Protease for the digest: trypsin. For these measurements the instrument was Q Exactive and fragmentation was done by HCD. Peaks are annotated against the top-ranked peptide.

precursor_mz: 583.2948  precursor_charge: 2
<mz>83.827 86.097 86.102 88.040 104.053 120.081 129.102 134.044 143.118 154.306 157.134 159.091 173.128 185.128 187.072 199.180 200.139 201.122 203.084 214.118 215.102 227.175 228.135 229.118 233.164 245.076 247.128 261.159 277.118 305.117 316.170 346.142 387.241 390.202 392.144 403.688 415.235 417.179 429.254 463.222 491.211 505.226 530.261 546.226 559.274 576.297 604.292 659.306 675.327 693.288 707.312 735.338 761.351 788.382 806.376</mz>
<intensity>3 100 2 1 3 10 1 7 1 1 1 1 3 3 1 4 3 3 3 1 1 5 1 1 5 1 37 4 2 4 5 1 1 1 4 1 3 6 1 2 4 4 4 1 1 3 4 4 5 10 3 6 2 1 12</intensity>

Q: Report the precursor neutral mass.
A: 1164.575 Da = 2 × (m/z − 1.00728).

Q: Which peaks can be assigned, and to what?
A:
134.04: y1 +D
247.13: y2 +L
261.16: b2 +IF
390.20: b3 +E
505.23: b4 +D
604.29: b5 +V
735.34: b6 +M
806.38: b7 +A
229.12: y2-18
233.16: a2
576.30: a5
157.13: AI-28 internal
185.13: AI internal
199.18: IL-28 internal
203.08: MA internal
215.10: DV internal
227.18: IL internal
245.08: ED internal
277.12: FE internal
316.17: MAI internal
346.14: DVM internal
392.14: FED internal
415.24: VMAI internal
417.18: DVMA internal
429.25: MAIL internal
491.21: FEDV internal
86.10: immonium L/I
88.04: immonium D
104.05: immonium M
120.08: immonium F

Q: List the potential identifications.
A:
1. IFEDVMAILD 0.99

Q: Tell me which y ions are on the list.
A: y1 and y2.

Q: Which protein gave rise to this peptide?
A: Adenylate kinase (PSYICH_LOCUS9274, A0A9P0GFB1), residues 306 to 315.

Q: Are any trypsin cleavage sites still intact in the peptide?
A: Zero missed sites.

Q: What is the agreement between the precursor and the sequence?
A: Using the theoretical m/z of 583.2941, one obtains an error of +1.2 ppm.